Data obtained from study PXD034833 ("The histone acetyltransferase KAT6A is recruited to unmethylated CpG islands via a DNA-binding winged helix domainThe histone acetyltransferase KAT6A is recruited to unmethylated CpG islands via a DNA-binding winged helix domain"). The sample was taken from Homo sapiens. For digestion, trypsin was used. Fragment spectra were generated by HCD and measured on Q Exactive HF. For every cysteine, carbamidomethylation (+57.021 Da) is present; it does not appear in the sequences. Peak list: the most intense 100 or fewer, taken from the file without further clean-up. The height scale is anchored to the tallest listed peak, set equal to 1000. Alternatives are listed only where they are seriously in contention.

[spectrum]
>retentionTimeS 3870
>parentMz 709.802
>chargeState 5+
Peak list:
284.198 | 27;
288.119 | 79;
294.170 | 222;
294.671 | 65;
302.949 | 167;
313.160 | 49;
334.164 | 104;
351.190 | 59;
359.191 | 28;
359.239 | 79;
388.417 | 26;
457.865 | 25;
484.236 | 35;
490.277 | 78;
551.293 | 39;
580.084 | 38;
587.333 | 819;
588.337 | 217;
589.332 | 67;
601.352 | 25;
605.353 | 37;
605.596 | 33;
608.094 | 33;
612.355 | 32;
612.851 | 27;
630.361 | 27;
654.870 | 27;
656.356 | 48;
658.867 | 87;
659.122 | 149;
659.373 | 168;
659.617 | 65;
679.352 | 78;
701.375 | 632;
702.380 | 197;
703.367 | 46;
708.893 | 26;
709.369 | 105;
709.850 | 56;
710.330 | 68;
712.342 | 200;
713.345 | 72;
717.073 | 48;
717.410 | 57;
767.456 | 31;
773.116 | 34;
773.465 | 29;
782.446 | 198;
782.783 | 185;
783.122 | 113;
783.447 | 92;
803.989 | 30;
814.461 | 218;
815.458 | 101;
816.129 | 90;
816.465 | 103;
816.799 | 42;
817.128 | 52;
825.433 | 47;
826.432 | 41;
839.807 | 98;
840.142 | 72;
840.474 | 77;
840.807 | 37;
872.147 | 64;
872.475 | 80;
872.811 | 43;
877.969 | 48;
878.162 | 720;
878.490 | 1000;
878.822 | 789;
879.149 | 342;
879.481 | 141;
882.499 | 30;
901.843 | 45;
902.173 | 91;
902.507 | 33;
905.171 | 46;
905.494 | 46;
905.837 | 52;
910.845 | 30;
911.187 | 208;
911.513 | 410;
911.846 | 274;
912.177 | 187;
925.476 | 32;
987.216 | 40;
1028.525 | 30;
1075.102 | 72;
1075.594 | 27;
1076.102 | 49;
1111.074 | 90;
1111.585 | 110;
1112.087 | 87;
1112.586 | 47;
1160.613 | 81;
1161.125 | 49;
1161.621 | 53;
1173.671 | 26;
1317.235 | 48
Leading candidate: LGLKPLEVNAIKKEAGTKEEPVTADVINPMALR 90%
Molecular formula: C157H270N42O48S
Calculated mass: 3543.9698 Da
Matched intensity: 61%
Protein: U4/U6.U5 tri-snRNP-associated protein 1 (SART1, O43290)
Residues: 130-162
Measured neutral mass: 3543.974 Da
Order not shown by the fragments: L1-L3, K4-E14, A15-E20, P21-V22, A31-R33
What each peak is: 359.239 -> y3; 490.277 -> y4; 587.333 -> y5; 294.170 -> y5^2; 701.375 -> y6; 351.190 -> y6^2; 814.461 -> y7; 284.198 -> b3; 767.456 -> b14^2; 1075.102 -> b20^2; 717.073 -> b20^3; 782.446 -> b22^3; 816.129 -> b23^3; 839.807 -> b24^3; 878.162 -> b25^3; 911.187 -> b26^3; 288.119 -> TAD internal; 359.191 -> TKE internal; 484.236 -> KEEP internal; 294.671 -> y5^2 isotope; 588.337 -> y5 isotope; 702.380 -> y6 isotope; 717.410 -> b20^3 isotope; 782.783 -> b22^3 isotope; 783.122 -> b22^3 2nd isotope; 815.458 -> y7 isotope; 816.465 -> b23^3 isotope; 816.799 -> b23^3 2nd isotope; 817.128 -> b23^3 3rd isotope; 840.142 -> b24^3 isotope; 840.474 -> b24^3 2nd isotope; 840.807 -> b24^3 3rd isotope; 878.490 -> b25^3 isotope; 878.822 -> b25^3 2nd isotope; 879.149 -> b25^3 3rd isotope